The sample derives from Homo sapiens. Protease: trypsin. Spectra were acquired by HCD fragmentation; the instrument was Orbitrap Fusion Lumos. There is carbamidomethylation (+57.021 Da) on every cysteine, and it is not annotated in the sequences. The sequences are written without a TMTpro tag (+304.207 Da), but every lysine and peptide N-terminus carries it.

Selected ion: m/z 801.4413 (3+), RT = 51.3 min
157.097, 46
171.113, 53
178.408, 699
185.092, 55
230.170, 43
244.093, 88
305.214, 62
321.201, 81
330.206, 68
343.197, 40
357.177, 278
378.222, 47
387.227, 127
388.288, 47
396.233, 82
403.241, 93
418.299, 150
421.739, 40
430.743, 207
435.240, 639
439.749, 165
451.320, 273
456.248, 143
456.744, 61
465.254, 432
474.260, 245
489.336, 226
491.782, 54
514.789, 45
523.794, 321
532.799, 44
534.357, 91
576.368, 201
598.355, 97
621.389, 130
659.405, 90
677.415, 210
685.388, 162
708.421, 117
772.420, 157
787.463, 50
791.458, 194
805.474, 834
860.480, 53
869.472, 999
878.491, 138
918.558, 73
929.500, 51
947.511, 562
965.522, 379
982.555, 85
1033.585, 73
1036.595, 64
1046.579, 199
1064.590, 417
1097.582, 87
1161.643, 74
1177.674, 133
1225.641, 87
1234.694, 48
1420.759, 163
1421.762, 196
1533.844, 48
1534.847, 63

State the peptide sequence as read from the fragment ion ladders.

For precursor m/z 801.4413 and charge 3+: neutral mass 2401.302 Da.

Reading the y ions from the C-terminus, with water plus a proton (19.018) as the start:
y1 451.320: +432.302 = K(+304.21)
y2 598.355: +147.035 = M(+15.99)
y3 685.388: +87.033 = S
y4 772.420: +87.032 = S
y5 869.472: +97.052 = P
y6 982.555: +113.083 = L/I
y7 1097.582: +115.027 = D
y(n) 1225.641: +128.059 = a gap that fits Q, or A + G (order open)
From the last y ion to the intact peptide (MH+): 1176.67 = an unresolved gap

Start at 1.007 (a proton) and follow the b series from the N-terminus:
b1 418.299: +417.292 = L/I with the terminal +304.21
b2 489.336: +71.037 = A
b3 576.368: +87.032 = S
b4 677.415: +101.047 = T
b5 791.458: +114.043 = N
b6 878.491: +87.033 = S
b7 965.522: +87.031 = S
b8 1064.590: +99.068 = V
b9 1177.674: +113.084 = L/I
b10 1234.694: +57.020 = G
b(n) 1420.759: +186.065 = a gap that fits W, or A + D, or E + G (order open)
b(n) 1533.844: +113.085 = L/I

From b 1234.694, y 1097.582 and the neutral mass: 71.04 = A

The matching sequence is LASTNSSVLGADLPSSM[+15.9949]K, which has a calculated mass of 2401.302 Da. Telling L from I takes more than these masses.

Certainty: high, 99%
Peak labels:
869.472 → y5
805.474 → y5-CH4SO
435.240 → y5++
947.511 → b7-H2O
1064.590 → b8
965.522 → b7
357.177 → internal LGAD
451.320 → y1
489.336 → b2
677.415 → b4
576.368 → b3
1046.579 → b8-H2O
1421.762 → b12 isotope
791.458 → b5
1420.759 → b12
685.388 → y3
772.420 → y4
418.299 → b1
878.491 → b6
1177.674 → b9
621.389 → y3-CH4SO
708.421 → y4-CH4SO
598.355 → y2
403.241 → y5-CH4SO++
534.357 → y2-CH4SO
659.405 → b4-H2O
244.093 → internal GAD
1225.641 → y9
1097.582 → y7
982.555 → y6
1161.643 → y9-CH4SO
1033.585 → y7-CH4SO
918.558 → y6-CH4SO
1036.595 → a8
1534.847 → b13 isotope
305.214 → tag ion
185.092 → internal PS
491.782 → y6++
171.113 → internal LG
860.480 → b6-H2O
1533.844 → b13
1234.694 → b10
157.097 → internal PS-CO
343.197 → y3++